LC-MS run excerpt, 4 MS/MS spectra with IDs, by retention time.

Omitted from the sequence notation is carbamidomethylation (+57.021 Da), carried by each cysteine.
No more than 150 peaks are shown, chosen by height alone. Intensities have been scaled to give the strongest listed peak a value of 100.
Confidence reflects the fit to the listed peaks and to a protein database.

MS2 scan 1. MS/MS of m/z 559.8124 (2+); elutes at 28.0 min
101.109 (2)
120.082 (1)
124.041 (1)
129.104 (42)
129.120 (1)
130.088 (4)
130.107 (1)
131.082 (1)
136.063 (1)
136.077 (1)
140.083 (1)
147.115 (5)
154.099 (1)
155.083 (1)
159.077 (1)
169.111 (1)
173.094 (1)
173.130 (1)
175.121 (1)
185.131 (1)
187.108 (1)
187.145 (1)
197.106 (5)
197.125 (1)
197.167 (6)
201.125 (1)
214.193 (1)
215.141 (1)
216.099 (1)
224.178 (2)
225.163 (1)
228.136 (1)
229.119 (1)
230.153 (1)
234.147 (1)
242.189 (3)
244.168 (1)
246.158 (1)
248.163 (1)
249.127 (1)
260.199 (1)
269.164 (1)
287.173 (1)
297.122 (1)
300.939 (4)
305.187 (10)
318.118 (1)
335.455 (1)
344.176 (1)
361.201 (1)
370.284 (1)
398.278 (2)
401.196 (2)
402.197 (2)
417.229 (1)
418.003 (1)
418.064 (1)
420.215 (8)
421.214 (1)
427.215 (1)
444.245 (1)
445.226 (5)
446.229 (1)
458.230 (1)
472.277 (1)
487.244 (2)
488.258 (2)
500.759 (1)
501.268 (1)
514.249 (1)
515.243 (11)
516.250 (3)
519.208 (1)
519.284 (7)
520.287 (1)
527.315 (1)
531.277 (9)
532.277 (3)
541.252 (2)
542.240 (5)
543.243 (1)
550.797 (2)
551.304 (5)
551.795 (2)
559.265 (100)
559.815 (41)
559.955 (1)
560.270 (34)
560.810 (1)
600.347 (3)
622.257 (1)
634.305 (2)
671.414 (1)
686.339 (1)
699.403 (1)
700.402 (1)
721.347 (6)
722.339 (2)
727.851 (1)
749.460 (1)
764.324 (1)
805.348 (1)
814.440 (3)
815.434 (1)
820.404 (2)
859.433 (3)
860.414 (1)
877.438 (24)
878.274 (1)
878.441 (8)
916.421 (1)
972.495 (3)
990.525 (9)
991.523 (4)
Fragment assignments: 129.104 [y1-H2O], 559.815 [p 2+], 877.438 [y9], 305.187 [y3], 990.525 [y10], 420.215 [y4], 878.441 [y9 13C], 519.284 [y5], 721.347 [y7], 147.115 [y1], 551.304 [p-NH3 2+], 991.523 [y10 13C], 130.088 [y1-NH3], 814.440 [b8], 242.189 [b2], 600.347 [b6], 859.433 [y9-H2O], 972.495 [b10], 550.797 [p-H2O 2+], 101.109 [a1], 224.178 [b2-H2O], 487.244 [y10-NH3 2+], 820.404 [y8], 634.305 [y6], 398.278 [b4], 248.163 [y2], 501.268 [y5-H2O], 130.107 [y1-H2O 13C], 699.403 [b7], 225.163 [b2-NH3], 214.193 [a2], 520.287 [y5 13C], 370.284 [a4], 671.414 [a7], 131.082 [internal GT-CO], 860.414 [y9-NH3], 187.108 [internal VS], 287.173 [y3-H2O], 700.402 [b7 13C], 159.077 [internal GT], 230.153 [y2-H2O]
Proposed sequence: KIGVSDVN[+0.9840]GTK
Est. probability: 99%
Calculated mass: 1117.5979 Da; Residues whose order the peaks leave open: none

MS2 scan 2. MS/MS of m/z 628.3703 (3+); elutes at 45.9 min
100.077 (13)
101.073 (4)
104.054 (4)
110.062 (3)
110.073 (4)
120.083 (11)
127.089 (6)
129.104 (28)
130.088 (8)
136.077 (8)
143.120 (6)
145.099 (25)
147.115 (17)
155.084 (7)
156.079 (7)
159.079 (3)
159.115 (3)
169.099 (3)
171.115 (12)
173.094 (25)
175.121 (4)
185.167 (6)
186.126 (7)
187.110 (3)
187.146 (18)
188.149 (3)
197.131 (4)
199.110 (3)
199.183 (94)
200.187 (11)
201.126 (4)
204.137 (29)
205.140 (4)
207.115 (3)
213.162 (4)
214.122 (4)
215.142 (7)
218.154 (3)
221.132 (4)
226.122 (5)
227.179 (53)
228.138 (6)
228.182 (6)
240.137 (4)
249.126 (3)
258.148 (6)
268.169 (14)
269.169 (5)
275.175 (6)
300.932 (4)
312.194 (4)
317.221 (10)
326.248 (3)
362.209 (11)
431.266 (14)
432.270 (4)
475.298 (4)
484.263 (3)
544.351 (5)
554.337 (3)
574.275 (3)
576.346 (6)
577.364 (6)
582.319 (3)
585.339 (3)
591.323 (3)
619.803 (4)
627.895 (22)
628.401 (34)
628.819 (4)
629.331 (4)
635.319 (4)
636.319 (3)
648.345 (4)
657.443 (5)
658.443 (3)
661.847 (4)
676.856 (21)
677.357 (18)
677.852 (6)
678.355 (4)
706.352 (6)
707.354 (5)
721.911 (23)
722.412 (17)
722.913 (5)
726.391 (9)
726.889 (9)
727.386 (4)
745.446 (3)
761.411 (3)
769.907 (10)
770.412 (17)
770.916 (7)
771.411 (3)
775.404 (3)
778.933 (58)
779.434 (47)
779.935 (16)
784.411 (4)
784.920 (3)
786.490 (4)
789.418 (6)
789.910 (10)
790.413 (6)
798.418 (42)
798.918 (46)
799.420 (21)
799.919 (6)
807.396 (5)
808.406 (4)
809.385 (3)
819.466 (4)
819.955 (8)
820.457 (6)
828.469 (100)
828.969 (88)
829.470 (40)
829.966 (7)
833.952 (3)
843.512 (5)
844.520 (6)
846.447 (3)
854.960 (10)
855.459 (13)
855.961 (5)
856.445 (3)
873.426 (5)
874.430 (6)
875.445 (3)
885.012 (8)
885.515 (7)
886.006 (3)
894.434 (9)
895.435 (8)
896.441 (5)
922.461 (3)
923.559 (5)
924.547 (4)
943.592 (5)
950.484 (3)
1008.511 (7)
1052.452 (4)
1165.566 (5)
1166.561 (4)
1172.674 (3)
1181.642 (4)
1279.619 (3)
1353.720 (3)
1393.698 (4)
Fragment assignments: 828.469 [y17 2+], 199.183 [a2], 828.969 [y17 2+ 13C], 778.933 [y16 2+], 227.179 [b2], 779.434 [y16 2+ 13C], 829.470 [y17 2+ 13C2], 129.104 [y1-H2O], 173.094 [y4-NH3 2+], 721.911 [y15 2+], 187.146 [internal IT-CO], 147.115 [y1], 722.412 [y15 2+ 13C], 779.935 [y16 2+ 13C2], 200.187 [a2 13C], 362.209 [y4], 819.955 [y17-NH3 2+], 885.012 [y18 2+], 130.088 [y1-NH3], 885.515 [y18 2+ 13C], 186.126 [internal VN-CO], 215.142 [internal IT], 829.966 [y17 2+ 13C3], 820.457 [y17-NH3 2+ 13C], 228.182 [b2 13C], 185.167 [internal IV-CO], 275.175 [y3], 576.346 [y6], 258.148 [y3-NH3], 722.913 [y15 2+ 13C2], 201.126 [y2-NH3], 475.298 [y5], 214.122 [internal VN], 197.131 [internal IT-H2O], 819.466 [y17-H2O 2+], 213.162 [internal IV], 326.248 [b3], 1172.674 [y12], 554.337 [b6], 218.154 [y2], 188.149 [internal IT-CO 13C]
Proposed sequence: LIVNGGRPLSGEITISGAK picked at isotope +1
Est. probability: 99%
Calculated mass: 1881.0684 Da; Residues whose order the peaks leave open: P8-I13

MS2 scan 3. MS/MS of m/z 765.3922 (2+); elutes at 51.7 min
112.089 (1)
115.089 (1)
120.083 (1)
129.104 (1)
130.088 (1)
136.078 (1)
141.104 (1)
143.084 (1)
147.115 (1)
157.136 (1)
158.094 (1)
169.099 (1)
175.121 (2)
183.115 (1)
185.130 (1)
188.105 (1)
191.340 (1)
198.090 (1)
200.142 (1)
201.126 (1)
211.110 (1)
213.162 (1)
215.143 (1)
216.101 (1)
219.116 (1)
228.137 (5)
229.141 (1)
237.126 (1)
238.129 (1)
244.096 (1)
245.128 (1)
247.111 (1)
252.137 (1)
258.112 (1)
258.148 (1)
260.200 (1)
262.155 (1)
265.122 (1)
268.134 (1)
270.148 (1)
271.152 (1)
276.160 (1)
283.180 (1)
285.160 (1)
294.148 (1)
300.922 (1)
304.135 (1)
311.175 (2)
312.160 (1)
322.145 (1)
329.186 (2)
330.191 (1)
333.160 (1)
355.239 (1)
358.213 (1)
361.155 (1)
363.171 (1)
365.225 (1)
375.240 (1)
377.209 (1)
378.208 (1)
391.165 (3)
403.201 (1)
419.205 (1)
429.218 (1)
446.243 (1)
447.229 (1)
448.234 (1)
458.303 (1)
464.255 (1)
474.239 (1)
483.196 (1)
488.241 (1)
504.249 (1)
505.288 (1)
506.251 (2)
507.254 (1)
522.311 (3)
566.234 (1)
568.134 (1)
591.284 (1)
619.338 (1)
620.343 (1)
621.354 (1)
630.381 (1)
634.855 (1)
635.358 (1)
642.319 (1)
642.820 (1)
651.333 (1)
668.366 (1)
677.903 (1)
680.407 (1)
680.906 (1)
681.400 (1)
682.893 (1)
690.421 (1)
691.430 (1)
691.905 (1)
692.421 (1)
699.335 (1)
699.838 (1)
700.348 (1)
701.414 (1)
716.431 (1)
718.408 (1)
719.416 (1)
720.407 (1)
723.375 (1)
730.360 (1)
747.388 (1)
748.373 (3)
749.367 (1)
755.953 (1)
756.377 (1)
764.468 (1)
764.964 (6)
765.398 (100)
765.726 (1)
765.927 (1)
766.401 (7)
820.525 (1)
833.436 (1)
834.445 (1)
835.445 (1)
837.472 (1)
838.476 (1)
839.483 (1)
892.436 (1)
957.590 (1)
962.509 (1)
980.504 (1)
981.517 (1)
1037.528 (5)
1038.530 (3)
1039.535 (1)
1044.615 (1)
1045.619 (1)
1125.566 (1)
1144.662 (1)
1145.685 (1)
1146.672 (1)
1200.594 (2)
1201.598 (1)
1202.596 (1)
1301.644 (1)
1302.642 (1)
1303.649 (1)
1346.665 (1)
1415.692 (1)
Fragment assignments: 228.137 [b2], 1037.528 [y9], 1038.530 [y9 13C], 329.186 [b3], 1200.594 [y10], 506.251 [y4], 311.175 [b3-H2O], 237.126 [internal TY-CO], 1301.644 [y11], 833.436 [y7], 147.115 [y1], 136.078 [immonium Y], 1201.598 [y10 13C], 619.338 [y5], 377.209 [y3], 211.110 [b2-NH3], 1302.642 [y11 13C], 980.504 [y8], 129.104 [y1-H2O], 718.408 [y6], 120.083 [immonium F], 216.101 [internal NT], 834.445 [y7 13C], 200.142 [a2], 1039.535 [y9 13C2], 642.319 [y11-H2O 2+], 229.141 [b2 13C], 130.088 [y1-NH3], 488.241 [y4-H2O], 276.160 [y2], 620.343 [y5 13C], 1303.649 [y11 13C2], 699.838 [y12-NH3 2+], 1202.596 [y10 13C2], 642.820 [y11-H2O 2+ 13C], 265.122 [internal TY], 507.254 [y4 13C], 304.135 [internal TYG-H2O], 330.191 [b3 13C], 719.416 [y6 13C], 258.148 [y2-H2O], 699.335 [y12-H2O 2+], 312.160 [b3-NH3], 188.105 [internal NT-CO], 474.239 [b4-H2O], 322.145 [internal TYG], 198.090 [internal NT-H2O], 892.436 [b8-H2O], 1415.692 [y12], 213.162 [internal VI], 756.377 [p-NH3 2+], 238.129 [internal TY-CO 13C], 247.111 [internal TY-H2O], 483.196 [internal YGFD], 835.445 [y7 13C2]
Proposed sequence: LNTYGFDVIETEK picked at isotope +1
Est. probability: 99%
Calculated mass: 1527.7457 Da; Residues whose order the peaks leave open: none

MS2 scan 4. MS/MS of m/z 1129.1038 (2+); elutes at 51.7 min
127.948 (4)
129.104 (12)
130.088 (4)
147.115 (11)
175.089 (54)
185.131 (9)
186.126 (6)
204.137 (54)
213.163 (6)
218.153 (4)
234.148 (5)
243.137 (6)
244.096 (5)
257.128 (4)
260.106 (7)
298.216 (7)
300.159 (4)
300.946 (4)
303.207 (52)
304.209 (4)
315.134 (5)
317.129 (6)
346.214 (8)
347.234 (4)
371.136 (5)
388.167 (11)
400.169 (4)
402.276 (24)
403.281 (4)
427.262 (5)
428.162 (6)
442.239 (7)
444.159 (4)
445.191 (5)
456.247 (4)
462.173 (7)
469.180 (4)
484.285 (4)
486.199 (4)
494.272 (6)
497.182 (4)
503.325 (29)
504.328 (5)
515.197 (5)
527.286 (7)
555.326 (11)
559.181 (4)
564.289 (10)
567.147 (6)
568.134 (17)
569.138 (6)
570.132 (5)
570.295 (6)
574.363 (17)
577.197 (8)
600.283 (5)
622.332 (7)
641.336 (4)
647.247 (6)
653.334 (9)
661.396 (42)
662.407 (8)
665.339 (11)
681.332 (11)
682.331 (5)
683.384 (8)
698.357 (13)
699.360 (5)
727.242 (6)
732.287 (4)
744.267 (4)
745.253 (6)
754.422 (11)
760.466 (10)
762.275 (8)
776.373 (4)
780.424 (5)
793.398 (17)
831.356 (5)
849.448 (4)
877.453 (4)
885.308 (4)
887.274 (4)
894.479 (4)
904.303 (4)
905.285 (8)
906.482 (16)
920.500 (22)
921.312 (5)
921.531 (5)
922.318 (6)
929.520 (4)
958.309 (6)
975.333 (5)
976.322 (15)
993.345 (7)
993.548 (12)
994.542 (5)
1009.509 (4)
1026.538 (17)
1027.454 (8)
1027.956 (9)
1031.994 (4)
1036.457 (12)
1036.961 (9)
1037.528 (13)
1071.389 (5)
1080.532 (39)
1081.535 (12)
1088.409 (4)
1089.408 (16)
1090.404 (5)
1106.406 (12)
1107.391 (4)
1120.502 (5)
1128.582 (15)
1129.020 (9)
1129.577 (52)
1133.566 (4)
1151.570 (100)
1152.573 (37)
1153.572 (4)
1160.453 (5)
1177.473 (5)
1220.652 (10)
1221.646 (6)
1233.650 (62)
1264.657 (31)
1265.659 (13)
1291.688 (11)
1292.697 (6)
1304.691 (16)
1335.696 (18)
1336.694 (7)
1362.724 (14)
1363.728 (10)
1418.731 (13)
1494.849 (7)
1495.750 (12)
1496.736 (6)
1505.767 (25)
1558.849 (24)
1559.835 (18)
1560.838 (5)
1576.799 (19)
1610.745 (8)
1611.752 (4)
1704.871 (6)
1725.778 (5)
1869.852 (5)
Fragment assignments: 1558.849 [y15], 906.482 [y8], 1362.724 [y13], 698.357 [b7], 129.104 [y1-H2O], 681.332 [b7-NH3], 147.115 [y1], 1291.688 [y12], 1363.728 [y13 13C], 1220.652 [y11], 622.332 [y5], 1494.849 [y15-CH4SO], 527.286 [b5], 1292.697 [y12 13C], 494.272 [y4], 213.163 [b2], 1221.646 [y11 13C], 234.148 [y2], 682.331 [b7-NH3 13C], 699.360 [b7 13C], 130.088 [y1-NH3], 894.479 [b9], 1133.566 [b12-NH3], 877.453 [b9-NH3], 929.520 [y9-CH4SO], 347.234 [y3]
Proposed sequence: IVDQAGNPVAANISGNIQM[+15.9949]LSK picked at isotope +1
Est. probability: 90%
Calculated mass: 2255.1580 Da; Residues whose order the peaks leave open: I1-V2, D3-A5, G6-N7, P8-V9, N12-S14, G15-I17

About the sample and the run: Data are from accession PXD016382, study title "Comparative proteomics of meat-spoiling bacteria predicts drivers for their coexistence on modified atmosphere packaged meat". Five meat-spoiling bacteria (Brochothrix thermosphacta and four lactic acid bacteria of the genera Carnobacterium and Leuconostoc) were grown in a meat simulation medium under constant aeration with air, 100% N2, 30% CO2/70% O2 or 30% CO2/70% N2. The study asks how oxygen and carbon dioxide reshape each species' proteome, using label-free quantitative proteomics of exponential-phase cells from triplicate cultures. Sample details: material: bacterial cells; medium: meat simulation medium; time: exponential growth phase. Protein cleavage by trypsin. Acquisition: HCD on Q Exactive HF-X.